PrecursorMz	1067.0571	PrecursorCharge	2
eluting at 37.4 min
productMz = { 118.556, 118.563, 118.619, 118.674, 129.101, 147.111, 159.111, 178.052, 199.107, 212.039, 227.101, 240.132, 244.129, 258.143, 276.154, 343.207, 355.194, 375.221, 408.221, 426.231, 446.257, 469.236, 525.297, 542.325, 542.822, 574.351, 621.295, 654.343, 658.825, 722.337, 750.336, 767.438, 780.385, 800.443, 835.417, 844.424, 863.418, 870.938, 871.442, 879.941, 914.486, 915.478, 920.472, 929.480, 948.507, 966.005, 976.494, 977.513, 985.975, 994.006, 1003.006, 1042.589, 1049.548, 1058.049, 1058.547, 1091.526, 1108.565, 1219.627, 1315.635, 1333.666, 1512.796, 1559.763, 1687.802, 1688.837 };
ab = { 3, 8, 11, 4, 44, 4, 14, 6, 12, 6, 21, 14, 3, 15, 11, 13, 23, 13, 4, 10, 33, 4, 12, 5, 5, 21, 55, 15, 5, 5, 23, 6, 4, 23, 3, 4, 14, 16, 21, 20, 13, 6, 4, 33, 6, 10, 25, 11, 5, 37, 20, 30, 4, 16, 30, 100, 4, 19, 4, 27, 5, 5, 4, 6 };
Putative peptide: SVRYDELLDKNPEKAVEK
Probability correct: 99%
Intensity explained: 84%
Bond coverage: 13 of 17
Source protein: Large ribosomal subunit protein uL13 (rplM, Q53874)
Residues: 86-103
Taxon: Streptomyces coelicolor
Order not fixed by the main ion series: S1-R3, Y4-D5, P12-E13
Interpreted peaks: y1-H2O (129.101), y1 (147.111), a2 (159.111), PE-CO internal (199.107), PE internal (227.101), DK internal (244.129), y2-H2O (258.143), y2 (276.154), b3 (343.207), PEK internal (355.194), y3 (375.221), PEKA internal (426.231), y4 (446.257), KNPE internal (469.236), PEKAV internal (525.297), y5 (574.351), b5 (621.295), PEKAVE internal (654.343), b11-NH3(2+) (658.825), a6 (722.337), b6 (750.336), b13(2+) (780.385), y7 (800.443), b14-H2O(2+) (835.417), b14(2+) (844.424), b7 (863.418), b15-H2O(2+) (870.938), b15-NH3(2+) (871.442), b15(2+) (879.941), y8 (914.486), b16-H2O(2+) (920.472), b16(2+) (929.480), a8 (948.507), b8 (976.494), b17(2+) (994.006), y9 (1042.589), precursor-H2O(2+) (1058.049), precursor-NH3(2+) (1058.547), b9 (1091.526), b10 (1219.627), b11 (1333.666), b13 (1559.763)

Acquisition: Sample species: Streptomyces coelicolor A3(2). YEME cultures treated with 0.25 µg/ml tetracycline for 2 h; 70S ribosomes purified by sucrose gradient, urea denatured, reduced, alkylated, trypsin digested, C18 cleaned; nanoLC C18 100 min gradient, Q Exactive HCD, label-free quantification in MaxQuant. Conditions of this sample: strain: A3(2); material: 70S ribosome fraction; genotype: wblC deletion mutant; treatment: tetracycline; dose: 0.25 µg/ml; time: 2 h. Proteolysis was carried out with trypsin. Fragment spectra were generated by HCD and measured on Q Exactive.